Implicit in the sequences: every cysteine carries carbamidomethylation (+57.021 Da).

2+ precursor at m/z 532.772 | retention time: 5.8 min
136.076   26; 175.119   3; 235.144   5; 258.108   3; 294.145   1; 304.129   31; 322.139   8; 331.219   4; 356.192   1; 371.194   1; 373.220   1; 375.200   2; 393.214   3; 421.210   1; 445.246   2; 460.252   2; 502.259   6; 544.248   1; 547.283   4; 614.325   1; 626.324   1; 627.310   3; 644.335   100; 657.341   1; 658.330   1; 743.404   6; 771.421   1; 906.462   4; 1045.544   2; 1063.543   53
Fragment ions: {"imm. Y": 136.076, "y1": 175.119, "a3": 294.145, "b3-18": 304.129, "b3": 322.139, "y3-17": 356.192, "int(VPSS)": 371.194, "y3": 373.220, "a4": 393.214, "b4": 421.210, "y4": 460.252, "y5": 547.283, "y6-18": 626.324, "y6-17": 627.310, "y6": 644.335, "y7": 743.404, "y8": 906.462}
Match: GTYVPSSPTR (confidence 99%)
Explained intensity: 71%
Bond coverage: 7 of 9
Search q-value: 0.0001
Observed mass: 1063.529 Da
Stretches of unproven order: G1-T2, P8-T9

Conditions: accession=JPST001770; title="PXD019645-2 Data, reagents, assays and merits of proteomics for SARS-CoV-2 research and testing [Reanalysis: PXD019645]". Proteolysis: trypsin. MS/MS acquired on Orbitrap Fusion Lumos.